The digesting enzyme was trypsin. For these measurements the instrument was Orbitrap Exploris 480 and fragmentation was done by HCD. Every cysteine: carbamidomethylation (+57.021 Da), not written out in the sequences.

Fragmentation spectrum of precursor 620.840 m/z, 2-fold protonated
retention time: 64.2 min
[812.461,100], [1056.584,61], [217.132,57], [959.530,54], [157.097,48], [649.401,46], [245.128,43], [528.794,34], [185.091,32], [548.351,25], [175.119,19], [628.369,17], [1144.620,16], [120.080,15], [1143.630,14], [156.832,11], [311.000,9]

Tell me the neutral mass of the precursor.
Subtract 1.00728 from the m/z and multiply the result by 2: 1239.665 Da.

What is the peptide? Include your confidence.
1. PSPFYTIFIR | 0.99

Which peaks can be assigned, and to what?
175.12: y1, 548.35: y4, 649.40: y5, 812.46: y6, 959.53: y7, 1056.58: y8, 528.79: y8^2+, 185.09: b2, 157.10: a2, 217.13: internal PF-CO, 245.13: internal PF, 120.08: imm(F)

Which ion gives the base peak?
Peak m/z 812.461 -> y6: the last 6 residues (YTIFIR), charge 1+.

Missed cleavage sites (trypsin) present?
The peptide contains none.

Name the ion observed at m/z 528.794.
The m/z 528.794 peak is y8^2+, meaning the last 8 residues (PFYTIFIR), charge 2+.